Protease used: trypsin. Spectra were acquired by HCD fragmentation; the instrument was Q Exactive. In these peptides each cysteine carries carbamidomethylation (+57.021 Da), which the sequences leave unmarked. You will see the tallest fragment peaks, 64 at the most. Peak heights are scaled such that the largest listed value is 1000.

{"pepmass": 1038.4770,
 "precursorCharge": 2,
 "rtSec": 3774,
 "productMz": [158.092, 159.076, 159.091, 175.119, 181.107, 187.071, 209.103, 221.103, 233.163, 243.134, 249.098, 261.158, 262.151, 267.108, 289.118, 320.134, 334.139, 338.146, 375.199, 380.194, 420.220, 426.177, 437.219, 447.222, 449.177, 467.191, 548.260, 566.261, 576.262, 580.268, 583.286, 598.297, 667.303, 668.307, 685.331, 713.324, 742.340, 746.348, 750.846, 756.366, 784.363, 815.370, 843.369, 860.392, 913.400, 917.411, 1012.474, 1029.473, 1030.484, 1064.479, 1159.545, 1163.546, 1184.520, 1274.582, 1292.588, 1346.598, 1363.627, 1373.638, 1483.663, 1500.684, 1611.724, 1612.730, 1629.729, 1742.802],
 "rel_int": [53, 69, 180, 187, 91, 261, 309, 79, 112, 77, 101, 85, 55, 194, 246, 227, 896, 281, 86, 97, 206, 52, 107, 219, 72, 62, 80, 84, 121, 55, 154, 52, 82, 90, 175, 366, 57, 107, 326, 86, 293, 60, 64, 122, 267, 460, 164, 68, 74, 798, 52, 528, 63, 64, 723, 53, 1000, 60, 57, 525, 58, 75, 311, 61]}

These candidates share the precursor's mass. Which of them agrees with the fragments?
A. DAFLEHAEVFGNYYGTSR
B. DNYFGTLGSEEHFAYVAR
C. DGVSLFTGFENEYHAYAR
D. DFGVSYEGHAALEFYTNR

(A)
Matching b and y ions: 25 for A, 1 for B, 1 for C and 1 for D.

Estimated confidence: high
Identified fragments: y1-NH3 = 158.092, a2 = 159.076, y1 = 175.119, HA-CO internal = 181.107, b2 = 187.071, HA internal = 209.103, FL-CO internal = 233.163, LE internal = 243.134, EH-H2O internal = 249.098, FL internal = 261.158, y2 = 262.151, EH internal = 267.108, EHA-H2O internal = 320.134, b3 = 334.139, EHA internal = 338.146, LEH internal = 380.194, y4 = 420.220, b4 = 447.222, EHAE internal = 467.191, y5-NH3 = 566.261, b5 = 576.262, y5 = 583.286, a6 = 685.331, b6 = 713.324, y13-NH3(2+) = 742.340, y6 = 746.348, y13(2+) = 750.846, a7 = 756.366, b7 = 784.363, y14(2+) = 815.370, y7-NH3 = 843.369, y7 = 860.392, b8 = 913.400, y8 = 917.411, b9 = 1012.474, p-H2O(2+) = 1029.473, y9 = 1064.479, b10 = 1159.545, y10 = 1163.546, y11-H2O = 1274.582, y11 = 1292.588, y12-NH3 = 1346.598, y12 = 1363.627, y13-NH3 = 1483.663, y13 = 1500.684, y14-H2O = 1611.724, y14-H2O iso1 = 1612.730, y14 = 1629.729, y15 = 1742.802
Apparently also in the isolation window: FGSSISGSHVAIDDIEGAWNSSTQYEGGNK/3 at m/z 1038.48, with y4 = 375.199, y6 = 667.303, y11 = 1184.520, b14 = 1373.638